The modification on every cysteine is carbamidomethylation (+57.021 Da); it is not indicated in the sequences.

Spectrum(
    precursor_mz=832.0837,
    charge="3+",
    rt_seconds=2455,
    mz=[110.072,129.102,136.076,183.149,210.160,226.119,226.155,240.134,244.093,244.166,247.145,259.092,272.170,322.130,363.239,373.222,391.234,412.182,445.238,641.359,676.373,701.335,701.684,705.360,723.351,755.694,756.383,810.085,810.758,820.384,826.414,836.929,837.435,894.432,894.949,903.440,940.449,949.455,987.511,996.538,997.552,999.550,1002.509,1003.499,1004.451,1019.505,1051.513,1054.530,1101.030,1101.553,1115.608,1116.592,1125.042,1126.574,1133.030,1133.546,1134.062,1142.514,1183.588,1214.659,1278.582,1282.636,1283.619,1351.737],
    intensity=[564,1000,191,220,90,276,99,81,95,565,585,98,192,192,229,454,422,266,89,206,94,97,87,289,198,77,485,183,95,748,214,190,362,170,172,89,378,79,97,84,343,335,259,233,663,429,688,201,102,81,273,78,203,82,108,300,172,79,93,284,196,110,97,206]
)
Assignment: KVYPQADTVIVHHWDIM[Oxidation]SNPK
How sure: probable
Elemental formula: C113H172N30O32S | Explained intensity: 49% | Bonds covered: 12 of 20 | Observed mass: 2493.229 Da
Ions assigned:
129.10	y1-H2O
820.38	y7
244.17	y2
110.07	imm. H
756.38	y7-CH4SO
373.22	b3-H2O
391.23	b3
705.36	y6
1214.66	b11
1115.61	b10
412.18	internal-PQAD
1002.51	b9
363.24	a3
826.41	parent-NH3^3
1351.74	b12
641.36	y6-CH4SO
1125.04	y19-H2O^2
136.08	imm. Y
1134.06	y19^2
226.16	y2-H2O
810.76	parent-CH4SO^3
676.37	b12^2
1183.59	y20^2
210.16	b2-H2O
445.24	y4
903.44	b8

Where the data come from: The sample originates from Homo sapiens. Fragmentation type: HCD.